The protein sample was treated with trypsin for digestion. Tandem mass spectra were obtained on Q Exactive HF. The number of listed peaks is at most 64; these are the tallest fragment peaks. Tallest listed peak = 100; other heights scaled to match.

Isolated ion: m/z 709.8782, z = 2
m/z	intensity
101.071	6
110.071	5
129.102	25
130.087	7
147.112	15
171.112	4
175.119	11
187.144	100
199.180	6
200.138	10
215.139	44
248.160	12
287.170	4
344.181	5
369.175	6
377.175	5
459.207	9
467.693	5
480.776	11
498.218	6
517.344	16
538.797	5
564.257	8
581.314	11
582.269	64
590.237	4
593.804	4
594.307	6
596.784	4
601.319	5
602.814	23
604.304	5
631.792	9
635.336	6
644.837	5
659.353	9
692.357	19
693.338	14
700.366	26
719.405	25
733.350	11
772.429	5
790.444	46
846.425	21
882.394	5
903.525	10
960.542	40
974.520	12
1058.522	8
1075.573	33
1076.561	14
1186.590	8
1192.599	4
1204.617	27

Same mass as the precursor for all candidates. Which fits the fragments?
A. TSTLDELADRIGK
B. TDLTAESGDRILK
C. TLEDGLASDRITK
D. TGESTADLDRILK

Option C.

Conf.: 99%
Peak identities: y1-H2O = 129.10 | y1-NH3 = 130.09 | y1 = 147.11 | internal-GL = 171.11 | a2 = 187.14 | b2 = 215.14 | y2 = 248.16 | b3 = 344.18 | b4 = 459.21 | y9²⁺ = 480.78 | b5-H2O = 498.22 | y4 = 517.34 | y11-H2O²⁺ = 593.80 | y11-H2O²⁺ iso1 = 594.31 | y11²⁺ = 602.81 | y12²⁺ = 659.35 | y6 = 719.41 | y7-H2O = 772.43 | y7 = 790.44 | y8 = 903.53 | y9 = 960.54 | b10 = 1058.52 | y10 = 1075.57 | y11 = 1204.62